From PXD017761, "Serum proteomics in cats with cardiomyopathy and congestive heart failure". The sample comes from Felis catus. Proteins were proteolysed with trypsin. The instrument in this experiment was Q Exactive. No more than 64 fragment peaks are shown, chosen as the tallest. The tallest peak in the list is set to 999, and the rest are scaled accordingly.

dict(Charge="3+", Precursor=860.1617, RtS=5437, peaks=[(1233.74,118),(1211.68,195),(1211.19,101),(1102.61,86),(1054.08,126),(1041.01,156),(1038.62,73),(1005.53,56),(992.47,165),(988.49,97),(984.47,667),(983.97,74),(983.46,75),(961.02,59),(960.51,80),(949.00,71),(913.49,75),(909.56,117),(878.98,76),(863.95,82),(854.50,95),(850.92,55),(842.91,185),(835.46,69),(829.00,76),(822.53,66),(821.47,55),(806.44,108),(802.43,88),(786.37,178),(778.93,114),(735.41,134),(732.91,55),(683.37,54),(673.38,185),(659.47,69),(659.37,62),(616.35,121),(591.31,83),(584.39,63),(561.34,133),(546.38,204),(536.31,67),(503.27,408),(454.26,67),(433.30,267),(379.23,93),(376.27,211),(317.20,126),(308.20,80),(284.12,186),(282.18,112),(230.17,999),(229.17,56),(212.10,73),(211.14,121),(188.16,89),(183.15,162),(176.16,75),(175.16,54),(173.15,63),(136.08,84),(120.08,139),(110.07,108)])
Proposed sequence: [+229.1629]-SADLWGEK[+229.1629]PNISYIIGK[+229.1629]
Conf.: confident, 99%
Molecular formula: C111[13C]12H195N24[15N]3O32
Precursor neutral mass: 2577.463 Da
Order taken from the database: A2-D3, G6-E7, P9-N10
Matched peaks: {"tag ion": 230.17, "b3": 503.27, "y2": 433.30, "y1": 376.27, "y3": 546.38, "b8 2+": 673.38, "b1": 317.20, "b4": 616.35, "y9": 1233.74, "y6": 909.56, "b10 2+": 778.93, "b7": 988.49, "b5": 802.43, "immonium Y": 136.08, "b13 2+": 960.51, "b12 2+": 878.98, "b11 2+": 835.46, "y5": 822.53}